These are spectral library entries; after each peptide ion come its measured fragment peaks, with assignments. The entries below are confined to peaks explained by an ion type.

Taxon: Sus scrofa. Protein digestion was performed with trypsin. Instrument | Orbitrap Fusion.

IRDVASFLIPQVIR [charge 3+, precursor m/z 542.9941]
175.120 6 y1
198.125 1 internal PQ-CO
226.119 6 internal PQ
271.177 1 y2-NH3
288.204 2 y2
298.183 3 y5-NH3++
306.697 22 y5++
325.189 4 internal PQV
386.216 2 b7-H2O++
387.273 6 y3
438.272 2 internal IPQV
498.309 2 y4-NH3
515.333 8 y4
555.329 2 b5
595.361 4 y5-NH3
612.387 100 y5
624.350 5 b6-H2O
642.362 7 b6
725.472 10 y6
761.435 8 a7
771.420 2 b7-H2O
789.431 37 b7
838.554 3 y7
874.520 19 a8
902.514 46 b8
987.604 7 a9
1015.599 7 b9
Estimated probability: 99%

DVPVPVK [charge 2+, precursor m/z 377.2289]
84.081 4 imm(K-NH3)
88.040 1 a1
129.103 9 y1-H2O
130.087 7 y1-NH3
147.114 23 y1
169.135 41 internal VP-CO
187.109 100 a2
197.130 27 internal VP
215.104 5 b2
228.172 1 y2-H2O
246.183 8 y2
270.183 7 y5++
294.182 4 internal PVP
325.226 3 y3-H2O
343.237 86 y3
393.253 3 internal VPVP
442.306 6 y4
539.359 16 y5
Estimated probability: 99%

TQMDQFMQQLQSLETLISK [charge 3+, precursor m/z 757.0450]
230.114 39 b2
234.146 41 y2
561.359 25 y5
690.410 32 y6
751.311 67 b6
803.490 33 y7
890.519 100 y8
1001.570 35 y9-NH3
1018.586 64 y9
1131.652 44 y10
Estimated probability: 99%

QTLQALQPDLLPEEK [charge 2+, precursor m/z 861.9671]
212.104 11 b2-H2O
230.115 13 b2
276.157 10 y2
313.188 8 internal LQA
325.187 8 b3-H2O
343.199 9 b3
356.147 8 internal PEE
453.246 10 b4-H2O
454.232 21 b4-NH3
502.254 100 y4
524.286 8 b5-H2O
525.272 32 b5-NH3
542.295 8 b5
615.341 11 y5
638.358 11 b6-NH3
728.422 14 y6
765.430 13 b7-H2O
852.963 23 prec-H2O++
940.504 96 y8
1051.537 22 y9-NH3
1068.560 15 y9
1181.646 24 y10
1380.743 8 y12
1493.823 8 y13
Estimated probability: 99%

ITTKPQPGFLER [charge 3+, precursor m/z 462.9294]
155.082 2 internal PG
175.120 11 y1
187.145 16 a2
197.130 2 b2-H2O
198.125 4 internal PQ-CO
203.104 2 internal TT
212.141 4 internal TK-H2O
215.140 6 b2
226.120 18 internal PQ
226.157 4 internal KP
230.151 10 internal TK
304.163 3 y2
359.701 5 y6++
414.725 2 y7-H2O++
415.230 2 y7-H2O++ 13C
417.246 6 y3
472.258 8 y8++
536.305 10 y9++
564.317 7 y4
621.339 14 y5
637.353 9 y11++
701.366 4 y6-NH3
718.392 66 y6
829.426 6 y7-NH3
846.451 5 y7
926.478 5 y8-NH3
943.502 100 y8
1071.592 3 y9
Estimated probability: 99%